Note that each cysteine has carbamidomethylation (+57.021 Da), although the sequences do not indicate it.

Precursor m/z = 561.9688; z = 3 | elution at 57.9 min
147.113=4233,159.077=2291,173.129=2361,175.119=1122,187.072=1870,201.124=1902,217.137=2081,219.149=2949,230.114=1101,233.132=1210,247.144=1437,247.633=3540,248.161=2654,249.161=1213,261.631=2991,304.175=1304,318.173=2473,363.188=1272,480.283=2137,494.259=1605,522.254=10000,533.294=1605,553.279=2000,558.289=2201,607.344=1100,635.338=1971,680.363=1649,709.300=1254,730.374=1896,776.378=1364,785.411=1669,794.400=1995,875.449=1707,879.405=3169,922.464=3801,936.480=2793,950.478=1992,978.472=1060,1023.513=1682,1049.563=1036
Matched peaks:
m/z 147.113: y1 +K
m/z 480.283: y4 +YGI
m/z 936.480: y9
m/z 1049.563: y10 +I
m/z 522.254: b4
m/z 261.631: b4++
m/z 635.338: b5 +L
m/z 318.173: b5++
m/z 553.279: b10++
m/z 494.259: a4
m/z 607.344: a5
Leading candidate: NRNHLIGENGVYGIK
ID confidence: 0.90
Close rivals: nothing close
Modifications: none; Calculated monoisotopic mass: 1682.8853 Da; Precursor mass error: -0.4 ppm; Intensity explained: 37%; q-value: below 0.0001; Species: Fusobacterium nucleatum; Order not fixed by the main ion series: N1-H4, G7-G10, Y12-I14

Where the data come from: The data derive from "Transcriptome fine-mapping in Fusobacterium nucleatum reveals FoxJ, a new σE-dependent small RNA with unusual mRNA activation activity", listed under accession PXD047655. Species: Fusobacterium nucleatum subsp. nucleatum ATCC 23726. Sample details: strain: ATCC 23726; material: cells; genome: NZ_CP028109.1. Protein cleavage by trypsin. The measurements used Orbitrap Fusion as the mass spectrometer and HCD for fragmentation.